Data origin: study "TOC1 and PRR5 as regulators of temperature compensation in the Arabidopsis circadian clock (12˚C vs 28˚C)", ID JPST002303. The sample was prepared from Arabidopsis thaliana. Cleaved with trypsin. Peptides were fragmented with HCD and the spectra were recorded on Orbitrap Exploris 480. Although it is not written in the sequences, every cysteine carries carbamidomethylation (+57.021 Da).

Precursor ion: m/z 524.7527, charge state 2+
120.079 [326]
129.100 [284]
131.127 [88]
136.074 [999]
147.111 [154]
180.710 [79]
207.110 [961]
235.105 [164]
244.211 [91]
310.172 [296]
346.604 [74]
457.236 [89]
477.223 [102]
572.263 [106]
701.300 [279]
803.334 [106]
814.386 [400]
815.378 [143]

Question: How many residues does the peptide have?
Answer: Residue count: 8.

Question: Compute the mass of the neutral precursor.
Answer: With 1.00728 as the proton mass, (m/z − 1.00728) × 2 = 1047.491 Da.

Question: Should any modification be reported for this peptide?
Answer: No.

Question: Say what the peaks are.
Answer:
y1 +K 147.111
y2 +Y 310.172
y3 +F 457.236
y4 +D 572.263
y5 +E 701.300
y6 +L 814.386
b2 +AY 235.105
b4 +LE 477.223
y1-H2O 129.100
a2 207.110
imm F 120.079
imm Y 136.074

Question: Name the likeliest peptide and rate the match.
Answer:
* AYLEDFYK (99%)

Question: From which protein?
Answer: V-type proton ATPase subunit d1 (VHA-d1, Q9LJI5), residues 188 to 195 (shared; other genes: 2).

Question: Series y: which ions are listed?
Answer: y1, y2, y3, y4, y5 and y6.